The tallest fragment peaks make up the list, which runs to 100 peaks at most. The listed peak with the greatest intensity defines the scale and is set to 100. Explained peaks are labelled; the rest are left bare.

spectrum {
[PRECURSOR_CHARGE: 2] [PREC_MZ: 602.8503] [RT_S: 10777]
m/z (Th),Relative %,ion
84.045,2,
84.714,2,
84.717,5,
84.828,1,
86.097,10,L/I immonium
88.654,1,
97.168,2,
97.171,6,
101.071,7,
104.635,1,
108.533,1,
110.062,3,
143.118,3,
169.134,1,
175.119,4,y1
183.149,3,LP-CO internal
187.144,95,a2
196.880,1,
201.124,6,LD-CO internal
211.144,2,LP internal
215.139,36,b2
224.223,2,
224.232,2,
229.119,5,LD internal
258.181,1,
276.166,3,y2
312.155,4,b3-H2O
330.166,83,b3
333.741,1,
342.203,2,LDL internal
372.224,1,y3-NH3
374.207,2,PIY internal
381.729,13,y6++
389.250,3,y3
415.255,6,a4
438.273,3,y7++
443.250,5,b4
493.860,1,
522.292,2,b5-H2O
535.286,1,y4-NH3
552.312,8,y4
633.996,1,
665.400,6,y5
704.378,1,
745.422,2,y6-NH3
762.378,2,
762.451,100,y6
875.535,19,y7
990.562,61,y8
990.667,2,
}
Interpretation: TLDLPIYLTR
How sure: 99%
Other contenders: none in contention
Modified residues: none
Formula: C56H93N13O16
Calculated monoisotopic mass: 1203.6863 Da
Share of listed intensity explained: 91%
Protein: Coatomer subunit alpha (alphaCOP, O77285)
Taxon: Drosophila melanogaster
Measured neutral mass: 1203.686 Da

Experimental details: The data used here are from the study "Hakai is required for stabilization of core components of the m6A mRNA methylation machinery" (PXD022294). Species of origin: Drosophila melanogaster. Conditions of this sample: strain: S2R+; material: cells; genotype: control knockdown (lacZ dsRNA). The digest was prepared with trypsin. Spectra from Q Exactive Plus, fragmentation method HCD.